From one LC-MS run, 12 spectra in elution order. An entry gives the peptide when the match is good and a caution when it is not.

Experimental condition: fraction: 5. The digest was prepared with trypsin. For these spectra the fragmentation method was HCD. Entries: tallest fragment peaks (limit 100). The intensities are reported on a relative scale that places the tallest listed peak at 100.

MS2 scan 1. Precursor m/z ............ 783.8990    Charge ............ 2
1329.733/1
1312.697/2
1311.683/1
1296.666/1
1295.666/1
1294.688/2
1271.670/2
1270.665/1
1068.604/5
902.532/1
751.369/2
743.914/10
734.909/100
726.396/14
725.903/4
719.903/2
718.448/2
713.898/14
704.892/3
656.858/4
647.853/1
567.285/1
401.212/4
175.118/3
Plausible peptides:
- [TMTpro]-SAVRPSPS[Phospho]PER (likely)
Peak assignments:
y1+ 175.118
y3+ 401.212
y5-H3PO4+ 567.285
b10-H3PO4++ 647.853
b4+ 718.448
p-H3PO4++ 734.909
y7-H3PO4+ 751.369
b6+ 902.532
b8-H3PO4+ 1068.604
b10-H3PO4+ 1294.688

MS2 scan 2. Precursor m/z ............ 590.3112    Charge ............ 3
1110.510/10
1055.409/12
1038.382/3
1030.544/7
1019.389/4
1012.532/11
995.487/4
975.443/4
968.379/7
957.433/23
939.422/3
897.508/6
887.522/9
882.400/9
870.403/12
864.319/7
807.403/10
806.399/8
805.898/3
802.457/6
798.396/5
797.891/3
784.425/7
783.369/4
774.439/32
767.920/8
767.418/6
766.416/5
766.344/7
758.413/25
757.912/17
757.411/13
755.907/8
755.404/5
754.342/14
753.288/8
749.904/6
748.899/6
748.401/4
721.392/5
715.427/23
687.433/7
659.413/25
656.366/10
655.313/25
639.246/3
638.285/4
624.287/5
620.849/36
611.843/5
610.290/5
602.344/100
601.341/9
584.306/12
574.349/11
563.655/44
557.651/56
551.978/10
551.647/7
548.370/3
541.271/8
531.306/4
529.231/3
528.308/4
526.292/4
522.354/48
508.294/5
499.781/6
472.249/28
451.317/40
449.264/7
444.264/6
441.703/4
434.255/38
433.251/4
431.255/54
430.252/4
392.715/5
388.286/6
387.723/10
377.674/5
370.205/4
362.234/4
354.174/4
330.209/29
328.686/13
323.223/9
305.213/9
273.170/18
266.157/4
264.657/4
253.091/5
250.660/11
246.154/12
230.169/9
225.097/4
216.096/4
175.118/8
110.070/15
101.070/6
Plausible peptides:
- [TMTpro]-GS[Phospho]PQQIDHAK[TMTpro] (near certain)
Calculated mass: 1767.9166 Da
Peak assignments:
immonium Q 101.070
immonium H 110.070
int(DH-CO) 225.097
int(DH) 253.091
tag ion 305.213
y3++ 330.209
int(PQQ) 354.174
b1+ 362.234
int(QQI) 370.205
y4++ 387.723
b2-H3PO4+ 431.255
y5++ 444.264
y1+ 451.317
y6-NH3++ 499.781
y6++ 508.294
y2+ 522.354
b3-H3PO4+ 528.308
b2+ 529.231
p-H3PO4+++ 557.651
p-H2O+++ 584.306
y8-H2O++ 611.843
y8++ 620.849
b8++ 624.287
b4-H3PO4+ 656.366
y3+ 659.413
b4+ 754.342
y4-NH3+ 757.411
y4+ 774.439
b5-H3PO4+ 784.425
b5+ 882.400
y5+ 887.522
b6-H3PO4+ 897.508
b6+ 995.487
b7-H3PO4+ 1012.532
b7+ 1110.510

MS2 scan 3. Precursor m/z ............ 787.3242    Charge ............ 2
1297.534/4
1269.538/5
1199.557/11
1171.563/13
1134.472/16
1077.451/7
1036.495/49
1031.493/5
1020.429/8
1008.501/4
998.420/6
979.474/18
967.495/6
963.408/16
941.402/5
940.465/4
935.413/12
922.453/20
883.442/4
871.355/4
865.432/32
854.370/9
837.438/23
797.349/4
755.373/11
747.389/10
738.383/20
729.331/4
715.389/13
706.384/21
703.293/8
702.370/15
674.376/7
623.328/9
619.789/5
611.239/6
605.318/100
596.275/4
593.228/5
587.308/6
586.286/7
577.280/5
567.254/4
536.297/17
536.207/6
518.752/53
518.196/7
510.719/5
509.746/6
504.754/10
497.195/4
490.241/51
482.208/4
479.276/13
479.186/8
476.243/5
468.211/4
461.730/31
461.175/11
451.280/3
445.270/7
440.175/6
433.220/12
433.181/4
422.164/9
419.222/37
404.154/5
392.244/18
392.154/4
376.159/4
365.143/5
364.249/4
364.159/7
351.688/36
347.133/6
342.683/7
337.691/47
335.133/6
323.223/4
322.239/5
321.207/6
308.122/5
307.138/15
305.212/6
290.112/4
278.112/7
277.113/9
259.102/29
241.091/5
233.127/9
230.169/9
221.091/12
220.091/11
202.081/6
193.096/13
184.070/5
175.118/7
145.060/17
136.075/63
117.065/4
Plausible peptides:
- [TMTpro]-SSGS[Phospho]PYGGGYGSGG (near certain)
Calculated mass: 1572.6418 Da
Peak assignments:
int(SG-CO) 117.065
immonium Y 136.075
int(SG) 145.060
int(YG-CO) 193.096
y3-H2O+ 202.081
y3+ 220.091
int(YG) 221.091
y4-H2O+ 259.102
y4+ 277.113
int(YGG) 278.112
int(YGS-H2O) 290.112
tag ion 305.212
int(YGS) 308.122
int(YGGG) 335.133
a1+ 364.249
int(GYGS) 365.143
b1+ 392.244
y5-H2O+ 422.164
y5+ 440.175
a2+ 451.280
y6-H2O+ 479.186
b2+ 479.276
y6+ 497.195
y7-H2O+ 536.207
b3+ 536.297
y8-H2O+ 593.228
b4-H3PO4+ 605.318
y8+ 611.239
b5-H3PO4+ 702.370
b4+ 703.293
b6-H3PO4+ 865.432
y10+ 871.355
b7-H3PO4+ 922.453
a6+ 935.413
b6+ 963.408
b8-H3PO4+ 979.474
b7+ 1020.429
b9-H3PO4+ 1036.495
b8+ 1077.451
b9+ 1134.472
b10-H3PO4+ 1199.557
a10+ 1269.538
b10+ 1297.534

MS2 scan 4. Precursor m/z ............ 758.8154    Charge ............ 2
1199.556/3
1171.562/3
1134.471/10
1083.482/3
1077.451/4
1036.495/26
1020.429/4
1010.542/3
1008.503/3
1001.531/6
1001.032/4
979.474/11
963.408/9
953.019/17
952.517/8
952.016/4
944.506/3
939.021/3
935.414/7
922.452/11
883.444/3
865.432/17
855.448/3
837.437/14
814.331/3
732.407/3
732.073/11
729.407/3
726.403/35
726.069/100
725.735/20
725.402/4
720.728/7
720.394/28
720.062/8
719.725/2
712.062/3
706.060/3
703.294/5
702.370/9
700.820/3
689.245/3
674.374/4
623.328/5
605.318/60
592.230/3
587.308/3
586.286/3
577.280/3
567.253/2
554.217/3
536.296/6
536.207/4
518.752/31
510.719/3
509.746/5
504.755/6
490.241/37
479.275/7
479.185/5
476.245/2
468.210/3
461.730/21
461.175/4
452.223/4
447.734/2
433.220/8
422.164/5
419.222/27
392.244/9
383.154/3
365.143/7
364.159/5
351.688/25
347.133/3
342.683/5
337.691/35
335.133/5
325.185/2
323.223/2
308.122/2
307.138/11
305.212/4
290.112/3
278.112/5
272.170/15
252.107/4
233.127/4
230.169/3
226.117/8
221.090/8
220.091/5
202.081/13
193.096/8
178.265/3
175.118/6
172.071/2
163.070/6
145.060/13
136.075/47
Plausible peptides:
- [TMTpro]-SSGS[Phospho]PYGGGYGSG (near certain)
Calculated mass: 1515.6204 Da
Peak assignments:
immonium Y 136.075
y2-H2O+ 145.060
y2+ 163.070
int(GGG) 172.071
y3-H2O+ 202.081
y3+ 220.091
int(YGG) 278.112
int(YGS-H2O) 290.112
tag ion 305.212
int(YGS) 308.122
int(YGGG) 335.133
y4-H2O+ 365.143
y4+ 383.154
b1+ 392.244
y5-H2O+ 422.164
y6-H2O+ 479.185
b2+ 479.275
y7-H2O+ 536.207
b3+ 536.296
y7+ 554.217
b4-H3PO4+ 605.318
b5-H3PO4+ 702.370
b4+ 703.294
y9+ 814.331
b6-H3PO4+ 865.432
b7-H3PO4+ 922.452
a6+ 935.414
b6+ 963.408
b8-H3PO4+ 979.474
b7+ 1020.429
b9-H3PO4+ 1036.495
b8+ 1077.451
b9+ 1134.471
b10-H3PO4+ 1199.556

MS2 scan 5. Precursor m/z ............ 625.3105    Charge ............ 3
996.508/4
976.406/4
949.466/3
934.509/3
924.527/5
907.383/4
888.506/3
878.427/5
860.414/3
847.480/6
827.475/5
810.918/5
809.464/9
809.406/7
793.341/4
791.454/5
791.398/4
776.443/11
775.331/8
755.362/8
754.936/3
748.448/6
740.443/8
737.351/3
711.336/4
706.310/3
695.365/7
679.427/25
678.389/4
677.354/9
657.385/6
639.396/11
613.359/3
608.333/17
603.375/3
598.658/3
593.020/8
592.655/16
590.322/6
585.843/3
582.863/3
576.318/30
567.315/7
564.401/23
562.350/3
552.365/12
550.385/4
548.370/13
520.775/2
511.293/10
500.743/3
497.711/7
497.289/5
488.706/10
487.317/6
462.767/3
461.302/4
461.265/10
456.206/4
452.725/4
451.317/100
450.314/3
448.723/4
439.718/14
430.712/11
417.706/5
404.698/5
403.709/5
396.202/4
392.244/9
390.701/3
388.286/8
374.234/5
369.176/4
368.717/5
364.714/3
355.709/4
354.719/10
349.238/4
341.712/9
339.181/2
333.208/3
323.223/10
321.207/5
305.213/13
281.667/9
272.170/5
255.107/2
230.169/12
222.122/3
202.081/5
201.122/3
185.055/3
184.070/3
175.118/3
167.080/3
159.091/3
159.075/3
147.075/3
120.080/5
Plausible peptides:
- [TMTpro]-SIT[Phospho]S[Phospho]PPSTSTK[TMTpro] (very likely)
- [TMTpro]-S[Phospho]ITS[Phospho]PPSTSTK[TMTpro] (long shot)
Calculated mass: 1872.9132 Da
Peak assignments for the first candidate:
tag ion 305.213
b1+ 392.244
y1+ 451.317
y6++ 462.767
b2-H2O+ 487.317
y7++ 511.293
y2+ 552.365
p-H3PO4+++ 592.655
y3+ 639.396
y4+ 740.443
b4-H3PO4+ 755.362
y5-H2O+ 809.464
y5+ 827.475
y6+ 924.527
b6-H3PO4+ 949.466

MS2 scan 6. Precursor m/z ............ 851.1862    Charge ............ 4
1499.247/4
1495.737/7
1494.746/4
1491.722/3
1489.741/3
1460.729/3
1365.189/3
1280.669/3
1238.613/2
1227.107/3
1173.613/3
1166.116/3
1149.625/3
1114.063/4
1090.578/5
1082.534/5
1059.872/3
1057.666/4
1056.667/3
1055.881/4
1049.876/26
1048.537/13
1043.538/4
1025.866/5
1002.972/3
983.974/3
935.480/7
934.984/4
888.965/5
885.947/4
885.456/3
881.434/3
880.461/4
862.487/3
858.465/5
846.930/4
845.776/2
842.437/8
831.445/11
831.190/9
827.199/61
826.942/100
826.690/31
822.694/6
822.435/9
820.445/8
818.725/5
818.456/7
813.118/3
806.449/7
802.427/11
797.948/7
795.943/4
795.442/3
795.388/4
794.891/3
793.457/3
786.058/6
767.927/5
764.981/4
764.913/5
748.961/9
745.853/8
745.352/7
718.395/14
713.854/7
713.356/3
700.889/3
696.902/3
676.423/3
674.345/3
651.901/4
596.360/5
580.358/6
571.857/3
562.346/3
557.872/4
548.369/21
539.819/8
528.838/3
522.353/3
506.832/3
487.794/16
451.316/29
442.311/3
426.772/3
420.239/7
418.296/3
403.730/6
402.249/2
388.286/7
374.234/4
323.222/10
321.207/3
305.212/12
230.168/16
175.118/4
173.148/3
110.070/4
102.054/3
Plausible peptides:
- [TMTpro]-DK[TMTpro]PEIEDVGS[Phospho]DEEEEEK[TMTpro]K[TMTpro] (near certain)
Calculated mass: 3400.7281 Da
Peak assignments:
immonium E 102.054
tag ion 305.212
b1+ 420.239
b2++ 426.772
y2++ 442.311
y1+ 451.316
y3++ 506.832
b4++ 539.819
y4-H2O++ 562.346
b5++ 596.360
b7++ 718.395
y7++ 764.913
b8++ 767.927
y8++ 822.435
p-H3PO4++++ 826.690
p-H3PO4++++ isotope 826.942
p-H3PO4++++ 2nd isotope 827.199
p-NH3++++ 846.930
y10-H3PO4++ 885.456
y11-H3PO4++ 934.984
y11-H3PO4++ isotope 935.480
y11++ 983.974

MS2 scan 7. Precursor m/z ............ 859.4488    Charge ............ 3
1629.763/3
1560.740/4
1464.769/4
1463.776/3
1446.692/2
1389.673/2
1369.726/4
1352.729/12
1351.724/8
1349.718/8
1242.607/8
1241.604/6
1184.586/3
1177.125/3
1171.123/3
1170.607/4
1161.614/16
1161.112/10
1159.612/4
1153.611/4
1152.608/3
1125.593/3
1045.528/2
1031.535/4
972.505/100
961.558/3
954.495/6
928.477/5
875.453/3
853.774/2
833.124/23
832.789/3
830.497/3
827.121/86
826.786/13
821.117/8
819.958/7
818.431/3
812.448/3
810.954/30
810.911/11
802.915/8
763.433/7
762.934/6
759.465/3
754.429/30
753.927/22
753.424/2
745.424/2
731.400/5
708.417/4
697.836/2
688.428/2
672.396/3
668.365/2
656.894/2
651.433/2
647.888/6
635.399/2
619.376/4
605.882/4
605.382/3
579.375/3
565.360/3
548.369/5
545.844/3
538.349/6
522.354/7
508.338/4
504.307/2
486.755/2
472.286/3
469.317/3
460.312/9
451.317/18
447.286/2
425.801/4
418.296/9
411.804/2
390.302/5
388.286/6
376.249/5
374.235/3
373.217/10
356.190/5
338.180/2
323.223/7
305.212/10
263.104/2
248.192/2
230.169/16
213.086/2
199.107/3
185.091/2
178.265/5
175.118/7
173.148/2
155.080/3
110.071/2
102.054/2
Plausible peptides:
- [TMTpro]-LK[TMTpro]S[Phospho]GGGFGPDPGSGTTVPTR (very likely)
Calculated mass: 2575.3293 Da
Peak assignments:
y1+ 175.118
tag ion 305.212
y3-NH3+ 356.190
y3+ 373.217
a1+ 390.302
b1+ 418.296
b2++ 425.801
b3-H3PO4++ 460.312
y4+ 472.286
y10++ 486.755
b6-H3PO4++ 545.844
b7-H3PO4++ 619.376
b8-H3PO4++ 647.888
b7++ 668.365
y7+ 731.400
b10-H3PO4++ 753.927
b10-H3PO4++ isotope 754.429
b10++ 802.915
y8+ 818.431
p-H3PO4+++ 826.786
p-NH3+++ 853.774
y9+ 875.453
y10-H2O+ 954.495
y10+ 972.505
y12+ 1184.586
y13+ 1241.604
y13+ isotope 1242.607

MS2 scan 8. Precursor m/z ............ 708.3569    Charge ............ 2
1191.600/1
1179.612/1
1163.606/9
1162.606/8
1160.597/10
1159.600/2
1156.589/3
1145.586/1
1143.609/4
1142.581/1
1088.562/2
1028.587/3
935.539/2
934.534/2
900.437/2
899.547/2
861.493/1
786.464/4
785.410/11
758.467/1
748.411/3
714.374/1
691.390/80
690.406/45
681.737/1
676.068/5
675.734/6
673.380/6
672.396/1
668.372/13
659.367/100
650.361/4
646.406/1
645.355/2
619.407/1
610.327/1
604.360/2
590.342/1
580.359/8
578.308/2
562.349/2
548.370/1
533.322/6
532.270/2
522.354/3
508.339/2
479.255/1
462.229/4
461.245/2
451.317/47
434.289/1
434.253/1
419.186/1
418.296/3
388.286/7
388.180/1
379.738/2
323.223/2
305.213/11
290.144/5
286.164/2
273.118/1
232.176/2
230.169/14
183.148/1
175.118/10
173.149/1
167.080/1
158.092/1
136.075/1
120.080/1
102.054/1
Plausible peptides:
- [TMTpro]-LDAS[Phospho]ILEDR (near certain)
Calculated mass: 1414.7030 Da
Peak assignments:
immonium E 102.054
y1-NH3+ 158.092
y1+ 175.118
y2-NH3+ 273.118
y2+ 290.144
tag ion 305.213
b1+ 418.296
y3+ 419.186
y4+ 532.270
b2+ 533.322
b3+ 604.360
y5+ 645.355
p-H3PO4++ 659.367
b4-H3PO4+ 673.380
y6-H3PO4+ 714.374
y7-H3PO4+ 785.410
b5-H3PO4+ 786.464
b6-H3PO4+ 899.547
y8-H3PO4+ 900.437
b7-H3PO4+ 1028.587
b8-H3PO4+ 1143.609

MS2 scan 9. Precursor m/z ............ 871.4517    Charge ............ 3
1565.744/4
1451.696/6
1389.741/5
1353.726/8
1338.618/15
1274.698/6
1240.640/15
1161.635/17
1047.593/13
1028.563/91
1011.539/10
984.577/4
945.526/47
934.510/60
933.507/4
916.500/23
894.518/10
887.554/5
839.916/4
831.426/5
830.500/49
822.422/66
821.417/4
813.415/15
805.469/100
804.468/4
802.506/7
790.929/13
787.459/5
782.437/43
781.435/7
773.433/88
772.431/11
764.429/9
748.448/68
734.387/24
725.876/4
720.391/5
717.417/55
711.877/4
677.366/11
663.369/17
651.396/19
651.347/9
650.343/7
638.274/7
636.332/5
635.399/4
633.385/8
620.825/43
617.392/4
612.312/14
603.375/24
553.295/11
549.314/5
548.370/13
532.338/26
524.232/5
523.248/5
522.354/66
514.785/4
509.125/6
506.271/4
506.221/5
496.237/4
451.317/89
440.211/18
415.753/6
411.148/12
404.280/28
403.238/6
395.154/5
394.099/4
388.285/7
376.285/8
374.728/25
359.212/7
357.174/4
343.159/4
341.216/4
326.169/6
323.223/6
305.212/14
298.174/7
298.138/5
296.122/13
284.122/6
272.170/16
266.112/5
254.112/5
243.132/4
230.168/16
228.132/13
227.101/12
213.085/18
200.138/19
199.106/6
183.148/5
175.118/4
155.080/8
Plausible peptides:
- [TMTpro]-VQANLDT[Phospho]PDINIEGPEAK[TMTpro] (near certain)
Calculated mass: 2611.3392 Da
Peak assignments:
int(GP) 155.080
int(PE-CO) 199.106
int(NL-CO) 200.138
int(PD) 213.085
int(PE) 227.101
int(NL) 228.132
int(IE) 243.132
int(EGP-H2O) 266.112
int(EGP) 284.122
int(PEA) 298.138
tag ion 305.212
int(PDI) 326.169
int(INI) 341.216
int(NLD) 343.159
int(NIE) 357.174
y4++ 374.728
a1+ 376.285
int(DT[Phospho]P) 394.099
y5++ 403.238
b1+ 404.280
int(PDIN) 440.211
y1+ 451.317
int(DT[Phospho]PD) 509.125
y2+ 522.354
b2+ 532.338
int(PDINI) 553.295
b3+ 603.375
y3-H2O+ 633.385
y3+ 651.396
b4+ 717.417
y4+ 748.448
y5-H2O+ 787.459
a5+ 802.506
y5+ 805.469
b5+ 830.500
y6-H2O+ 916.500
y6+ 934.510
b6+ 945.526
b7-H3PO4+ 1028.563
y7+ 1047.593
y8+ 1161.635
b9-H3PO4+ 1240.640
b9+ 1338.618
b10-H3PO4+ 1353.726
y10+ 1389.741
b10+ 1451.696
b11+ 1565.744

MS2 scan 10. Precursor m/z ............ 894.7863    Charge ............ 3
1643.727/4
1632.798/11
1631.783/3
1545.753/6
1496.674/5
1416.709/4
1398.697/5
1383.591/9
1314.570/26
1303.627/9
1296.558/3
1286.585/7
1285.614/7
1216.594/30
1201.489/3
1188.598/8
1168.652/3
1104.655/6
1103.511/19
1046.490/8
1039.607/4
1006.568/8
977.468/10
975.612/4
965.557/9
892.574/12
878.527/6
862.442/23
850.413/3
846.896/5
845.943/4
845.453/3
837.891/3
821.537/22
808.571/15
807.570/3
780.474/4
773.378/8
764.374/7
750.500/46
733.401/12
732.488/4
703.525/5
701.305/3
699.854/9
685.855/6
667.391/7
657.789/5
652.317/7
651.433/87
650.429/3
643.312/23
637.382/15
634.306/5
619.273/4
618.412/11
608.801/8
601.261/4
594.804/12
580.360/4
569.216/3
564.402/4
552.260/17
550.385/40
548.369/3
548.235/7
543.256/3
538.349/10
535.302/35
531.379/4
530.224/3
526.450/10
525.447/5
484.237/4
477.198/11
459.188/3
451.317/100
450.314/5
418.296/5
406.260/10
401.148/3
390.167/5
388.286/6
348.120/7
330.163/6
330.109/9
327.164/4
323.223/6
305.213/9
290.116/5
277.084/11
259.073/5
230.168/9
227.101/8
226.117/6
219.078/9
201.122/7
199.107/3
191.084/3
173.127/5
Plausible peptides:
- [TMTpro]-TEPTEDS[Phospho]GISLEM[Oxidation]AAVTVK[TMTpro] (near certain)
Calculated mass: 2681.3368 Da
Peak assignments:
int(IS-CO) 173.127
int(M[Oxidation]A-CO) 191.084
int(PT) 199.107
int(IS) 201.122
int(M[Oxidation]A) 219.078
int(EP) 227.101
int(EM[Oxidation]-H2O) 259.073
int(EM[Oxidation]) 277.084
int(M[Oxidation]AA) 290.116
tag ion 305.213
int(EM[Oxidation]A-H2O) 330.109
int(SLE) 330.163
int(EM[Oxidation]A) 348.120
int(LEM[Oxidation]) 390.167
b1+ 406.260
y1+ 451.317
int(SLEM[Oxidation]) 477.198
b2+ 535.302
y2+ 550.385
y3+ 651.433
y4-H2O+ 732.488
b4+ 733.401
y4+ 750.500
y5+ 821.537
b5+ 862.442
y6+ 892.574
y7-CH4SO+ 975.612
b6+ 977.468
y7+ 1039.607
b7-H3PO4+ 1046.490
b8-H3PO4+ 1103.511
y8-CH4SO+ 1104.655
y8+ 1168.652
b8+ 1201.489
b9-H3PO4+ 1216.594
a9+ 1286.585
b9-H2O+ 1296.558
b10-H3PO4+ 1303.627
b9+ 1314.570
b10-H2O+ 1383.591
b11-H3PO4+ 1416.709
b11-H2O+ 1496.674
b12-H3PO4+ 1545.753
b12+ 1643.727

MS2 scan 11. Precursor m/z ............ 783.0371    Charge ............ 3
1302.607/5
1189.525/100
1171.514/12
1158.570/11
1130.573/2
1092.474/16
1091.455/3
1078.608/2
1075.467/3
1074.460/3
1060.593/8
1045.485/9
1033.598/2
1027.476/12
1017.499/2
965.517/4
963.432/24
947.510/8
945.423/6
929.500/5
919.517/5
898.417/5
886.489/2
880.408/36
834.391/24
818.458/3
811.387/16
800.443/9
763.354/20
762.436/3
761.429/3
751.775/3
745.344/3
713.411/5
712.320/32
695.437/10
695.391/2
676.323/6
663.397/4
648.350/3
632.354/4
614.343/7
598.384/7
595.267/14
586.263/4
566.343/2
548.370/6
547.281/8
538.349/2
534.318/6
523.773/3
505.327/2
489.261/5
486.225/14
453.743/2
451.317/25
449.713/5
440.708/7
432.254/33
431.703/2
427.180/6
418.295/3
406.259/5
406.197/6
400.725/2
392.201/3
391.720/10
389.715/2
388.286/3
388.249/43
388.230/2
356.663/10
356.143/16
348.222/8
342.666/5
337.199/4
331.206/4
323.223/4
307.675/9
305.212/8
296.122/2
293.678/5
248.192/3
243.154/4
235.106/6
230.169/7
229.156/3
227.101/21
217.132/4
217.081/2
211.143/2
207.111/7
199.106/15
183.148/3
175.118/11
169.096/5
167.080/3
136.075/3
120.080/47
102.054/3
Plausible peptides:
- [TMTpro]-T[Phospho]PEVSFLPEEASEDTGVR (near certain)
Calculated mass: 2346.0953 Da
Peak assignments:
immonium E 102.054
immonium F 120.080
y1+ 175.118
int(LP-CO) 183.148
int(PE-CO) 199.106
int(SF-CO) 207.111
int(LP) 211.143
int(SE) 217.081
int(PE) 227.101
int(SF) 235.106
tag ion 305.212
y3+ 331.206
int(PEE) 356.143
int(PEEA) 427.180
y4+ 432.254
b1+ 486.225
y5+ 547.281
y11-H2O++ 586.263
y11++ 595.267
b3-H3PO4+ 614.343
y6+ 676.323
b3+ 712.320
b4-H3PO4+ 713.411
y7-H2O+ 745.344
y7+ 763.354
b5-H3PO4+ 800.443
b4+ 811.387
y8+ 834.391
b5-H2O+ 880.408
b5+ 898.417
y9-H2O+ 945.423
b6-H3PO4+ 947.510
y9+ 963.432
a6+ 1017.499
b6-H2O+ 1027.476
b6+ 1045.485
b7-H3PO4+ 1060.593
y10-H2O+ 1074.460
y10-H2O+ isotope 1075.467
y10+ 1092.474
a7+ 1130.573
b7+ 1158.570
y11-H2O+ 1171.514
y11+ 1189.525
y12+ 1302.607

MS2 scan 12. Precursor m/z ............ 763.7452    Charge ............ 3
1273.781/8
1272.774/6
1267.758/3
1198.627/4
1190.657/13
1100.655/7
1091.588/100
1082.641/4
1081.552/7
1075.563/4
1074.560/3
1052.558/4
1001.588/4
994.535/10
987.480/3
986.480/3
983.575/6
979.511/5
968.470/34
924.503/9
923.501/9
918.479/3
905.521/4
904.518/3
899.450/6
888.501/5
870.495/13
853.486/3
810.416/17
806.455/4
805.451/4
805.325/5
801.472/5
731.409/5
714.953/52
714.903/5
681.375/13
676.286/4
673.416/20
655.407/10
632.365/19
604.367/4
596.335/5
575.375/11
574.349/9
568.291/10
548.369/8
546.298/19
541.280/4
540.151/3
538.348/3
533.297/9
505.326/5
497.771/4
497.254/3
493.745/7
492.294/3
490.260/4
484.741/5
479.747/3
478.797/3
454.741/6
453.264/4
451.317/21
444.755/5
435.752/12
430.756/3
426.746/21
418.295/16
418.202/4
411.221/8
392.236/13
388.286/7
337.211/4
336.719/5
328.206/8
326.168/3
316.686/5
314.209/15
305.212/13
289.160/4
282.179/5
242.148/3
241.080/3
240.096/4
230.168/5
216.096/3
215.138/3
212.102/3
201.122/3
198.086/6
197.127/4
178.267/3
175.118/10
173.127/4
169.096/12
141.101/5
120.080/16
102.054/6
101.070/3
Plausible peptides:
- [TMTpro]-ISS[Phospho]VQSIVPALEIANAHR (very likely)
Calculated mass: 2288.2214 Da
Peak assignments:
immonium Q 101.070
immonium E 102.054
y1+ 175.118
int(PAL) 282.179
tag ion 305.212
int(PALE) 411.221
b1+ 418.295
y4+ 497.254
y9++ 497.771
b2+ 505.326
y10++ 546.298
y5+ 568.291
b3-H3PO4+ 574.349
b4-H3PO4+ 673.416
y6+ 681.375
b5-H3PO4+ 801.472
y7+ 810.416
b6-H3PO4+ 888.501
b5+ 899.450
y8+ 923.501
y8+ isotope 924.503
b6-H2O+ 968.470
b6+ 986.480
b6+ isotope 987.480
y9+ 994.535
b7-H3PO4+ 1001.588
y10-NH3+ 1074.560
b7-H2O+ 1081.552
y10+ 1091.588
b8-H3PO4+ 1100.655
y11+ 1190.657
b8+ 1198.627